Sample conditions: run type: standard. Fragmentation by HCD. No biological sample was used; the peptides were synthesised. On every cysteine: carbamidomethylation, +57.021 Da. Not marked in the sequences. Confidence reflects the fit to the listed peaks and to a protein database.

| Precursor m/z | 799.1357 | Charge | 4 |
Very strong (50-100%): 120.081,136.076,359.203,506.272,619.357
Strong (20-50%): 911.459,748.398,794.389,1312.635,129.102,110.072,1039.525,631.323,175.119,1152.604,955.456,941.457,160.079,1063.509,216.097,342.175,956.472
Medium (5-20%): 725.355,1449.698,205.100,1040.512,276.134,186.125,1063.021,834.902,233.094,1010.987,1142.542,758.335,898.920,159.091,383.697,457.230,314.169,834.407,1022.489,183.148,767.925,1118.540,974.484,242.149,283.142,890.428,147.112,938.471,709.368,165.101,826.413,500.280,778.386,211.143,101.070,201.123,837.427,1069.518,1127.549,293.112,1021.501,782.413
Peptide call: MTGKNVYFQSQLEAFHCLQYELFPSR
Conf.: 0.99
Mods: only the fixed ones
Formula: C145H213N37O41S2
Monoisotopic mass: 3192.5161 Da
Mass error: -0.8 ppm
Explained intensity: 75%
Bonds covered: 19 of 25
Precursor neutral mass: 3192.514 Da
Order taken from the database: G3-V6, S10-Q11, A14-F15, P24-S25
Ions assigned: 101.070 Q immonium, 110.072 H immonium, 120.081 F immonium, 136.076 Y immonium, 175.119 y1, 186.125 internal-GK, 205.100 a2, 216.097 internal-QS, 233.094 b2, 242.149 internal-QL, 276.134 internal-FQ, 293.112 internal-YE, 314.169 internal-LEA, 342.175 y3-NH3, 359.203 y3, 506.272 y4, 619.357 y5, 631.323 b6, 725.355 y11^2, 748.398 y6, 794.389 b7, 834.407 y13^2, 834.902 y13^2 13C, 898.920 y14^2, 911.459 y7, 941.457 b8, 955.456 y15^2, 1010.987 y16-NH3^2, 1021.501 y25^3, 1022.489 y8-NH3, 1039.525 y8, 1063.021 y17^2, 1069.518 b9, 1118.540 y18-NH3^2, 1152.604 y9, 1312.635 y10, 1449.698 y11